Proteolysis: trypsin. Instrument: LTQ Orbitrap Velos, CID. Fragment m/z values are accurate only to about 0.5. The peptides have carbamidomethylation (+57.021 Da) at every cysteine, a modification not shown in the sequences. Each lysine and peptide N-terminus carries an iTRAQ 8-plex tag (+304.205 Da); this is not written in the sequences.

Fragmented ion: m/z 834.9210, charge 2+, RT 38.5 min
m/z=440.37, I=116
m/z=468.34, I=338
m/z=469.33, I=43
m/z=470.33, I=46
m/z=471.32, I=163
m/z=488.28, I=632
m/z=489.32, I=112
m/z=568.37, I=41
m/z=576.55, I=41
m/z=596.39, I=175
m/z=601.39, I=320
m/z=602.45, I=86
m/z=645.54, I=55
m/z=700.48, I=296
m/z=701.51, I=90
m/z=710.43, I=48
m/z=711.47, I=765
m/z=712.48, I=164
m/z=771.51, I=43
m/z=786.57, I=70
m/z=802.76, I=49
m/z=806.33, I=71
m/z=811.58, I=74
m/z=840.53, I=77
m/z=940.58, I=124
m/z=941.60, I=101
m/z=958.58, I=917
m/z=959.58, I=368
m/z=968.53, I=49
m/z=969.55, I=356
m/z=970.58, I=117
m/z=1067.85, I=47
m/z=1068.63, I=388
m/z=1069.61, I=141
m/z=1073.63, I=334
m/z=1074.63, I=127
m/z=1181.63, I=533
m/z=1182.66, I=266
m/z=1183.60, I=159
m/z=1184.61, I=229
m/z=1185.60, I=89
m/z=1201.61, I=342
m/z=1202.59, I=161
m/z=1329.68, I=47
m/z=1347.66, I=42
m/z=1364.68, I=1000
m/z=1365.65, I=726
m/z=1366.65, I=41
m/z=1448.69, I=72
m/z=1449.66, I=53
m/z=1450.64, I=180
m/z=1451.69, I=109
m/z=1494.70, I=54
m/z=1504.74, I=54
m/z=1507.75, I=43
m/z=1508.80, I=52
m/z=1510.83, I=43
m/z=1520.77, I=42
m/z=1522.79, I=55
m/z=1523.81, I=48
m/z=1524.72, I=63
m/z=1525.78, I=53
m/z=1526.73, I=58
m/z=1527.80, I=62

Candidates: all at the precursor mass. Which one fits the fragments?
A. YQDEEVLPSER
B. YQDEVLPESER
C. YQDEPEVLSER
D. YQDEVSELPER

A - YQDEEVLPSER. The counts of b and y ions that match are 15 for A, 10 for B, 10 for C and 10 for D.

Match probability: 0.99
Identified fragments: 958.58 -> y8 | 711.47 -> b3 | 488.28 -> y4 | 1181.63 -> b7 | 1068.63 -> b6 | 959.58 -> y8 M+1 | 969.55 -> b5 | 1201.61 -> y10 | 468.34 -> b1 | 1073.63 -> y9 | 601.39 -> y5 | 700.48 -> y6 | 1182.66 -> b7 M+1 | 1184.61 -> y10-NH3 | 596.39 -> b2 | 712.48 -> b3 M+1 | 471.32 -> y4-NH3 | 1202.59 -> y10 M+1 | 1069.61 -> b6 M+1 | 1074.63 -> y9 M+1 | 940.58 -> y8-H2O | 970.58 -> b5 M+1 | 440.37 -> a1 | 489.32 -> y4 M+1 | 701.51 -> y6 M+1 | 1185.60 -> y10-NH3 M+1 | 602.45 -> y5 M+1 | 840.53 -> b4 | 811.58 -> y7-H2O | 1494.70 -> b10 | 470.33 -> y4-H2O | 469.33 -> b1 M+1 | 1347.66 -> b9-H2O | 568.37 -> a2